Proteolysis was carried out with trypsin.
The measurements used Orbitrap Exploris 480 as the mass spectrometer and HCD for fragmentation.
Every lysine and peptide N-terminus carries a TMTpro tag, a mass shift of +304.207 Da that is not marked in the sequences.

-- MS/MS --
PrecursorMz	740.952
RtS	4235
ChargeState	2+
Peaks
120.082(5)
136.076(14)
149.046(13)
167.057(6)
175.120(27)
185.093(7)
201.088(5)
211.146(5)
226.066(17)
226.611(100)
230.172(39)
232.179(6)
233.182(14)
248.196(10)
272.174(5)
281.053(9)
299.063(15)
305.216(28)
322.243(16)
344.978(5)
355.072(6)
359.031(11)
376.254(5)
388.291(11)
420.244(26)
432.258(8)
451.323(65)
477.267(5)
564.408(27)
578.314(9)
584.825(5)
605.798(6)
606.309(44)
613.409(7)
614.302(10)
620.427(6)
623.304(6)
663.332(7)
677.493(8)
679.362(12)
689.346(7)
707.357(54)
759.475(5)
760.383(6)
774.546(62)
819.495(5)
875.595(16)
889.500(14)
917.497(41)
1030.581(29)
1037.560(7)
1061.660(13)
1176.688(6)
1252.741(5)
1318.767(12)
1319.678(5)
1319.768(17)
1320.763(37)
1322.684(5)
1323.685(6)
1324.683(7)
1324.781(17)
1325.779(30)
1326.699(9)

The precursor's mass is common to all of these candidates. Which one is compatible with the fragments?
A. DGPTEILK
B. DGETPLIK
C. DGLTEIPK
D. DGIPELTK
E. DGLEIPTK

Candidate B. Matched b and y ions: 8 for A, 12 for B, 5 for C, 5 for D and 5 for E.

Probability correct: 99%
Labelled peaks: y1 451.323, y2 564.408, y3 677.493, y4 774.546, y5 875.595, y7 1061.660, b1 420.244, b2 477.267, b3 606.309, b4 707.357, b6 917.497, b7 1030.581, b4-18 689.346, a3 578.314, a4 679.362, a6 889.500, tag ion 305.216